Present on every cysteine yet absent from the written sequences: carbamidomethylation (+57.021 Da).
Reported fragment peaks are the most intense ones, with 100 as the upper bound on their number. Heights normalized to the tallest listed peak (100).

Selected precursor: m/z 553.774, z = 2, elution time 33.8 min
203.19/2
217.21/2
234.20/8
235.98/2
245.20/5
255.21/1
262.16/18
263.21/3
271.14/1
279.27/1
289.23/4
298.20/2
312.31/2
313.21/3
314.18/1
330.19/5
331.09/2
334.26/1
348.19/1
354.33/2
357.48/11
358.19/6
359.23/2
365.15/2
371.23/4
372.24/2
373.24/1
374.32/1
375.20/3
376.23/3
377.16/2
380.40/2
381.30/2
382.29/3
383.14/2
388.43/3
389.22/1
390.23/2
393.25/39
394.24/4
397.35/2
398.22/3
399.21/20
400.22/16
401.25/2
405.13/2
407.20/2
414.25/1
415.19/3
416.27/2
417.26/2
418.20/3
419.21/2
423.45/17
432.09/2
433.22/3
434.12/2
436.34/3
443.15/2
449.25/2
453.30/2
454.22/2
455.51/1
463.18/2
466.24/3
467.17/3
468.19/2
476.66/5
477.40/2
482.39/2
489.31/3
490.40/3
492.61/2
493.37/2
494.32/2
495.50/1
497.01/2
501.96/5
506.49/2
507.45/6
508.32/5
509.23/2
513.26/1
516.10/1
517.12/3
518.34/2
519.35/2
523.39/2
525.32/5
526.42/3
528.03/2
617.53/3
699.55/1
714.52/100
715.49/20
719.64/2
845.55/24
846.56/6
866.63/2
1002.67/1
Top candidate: NFMPQTVNR - 0.99
Mods: none
Chemical formula: C47H75N15O14S
Calculated mass: 1105.5339 Da
Intensity explained: 52%
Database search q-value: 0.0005
Source protein: Uncharacterized protein (TCDM_00495, V5BBT3)
Location: 298-306
Taxon: Trypanosoma cruzi
Observed mass: 1105.533 Da
Fragment ions: 234.20 is a2 | 262.16 is b2 | 289.23 is y2 | 365.15 is a3 | 371.23 is y3-NH3 | 375.20 is b3-H2O | 388.43 is y3 | 393.25 is b3 | 394.24 is b3 M+1 | 423.45 is y7 2+ | 489.31 is y4 | 714.52 is y6 | 715.49 is y6 M+1 | 845.55 is y7 | 846.56 is y7 M+1

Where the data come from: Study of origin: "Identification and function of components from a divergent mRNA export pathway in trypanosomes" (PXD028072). Organism: Trypanosoma cruzi Dm28c. Experimental condition: strain: Dm28c; treatment: pull-down bait TceIF4AIII. Cleavage enzyme: trypsin. Measurements were performed with LTQ Orbitrap XL ETD as the instrument. Fragments were measured at unit resolution, so match them within 0.5 m/z.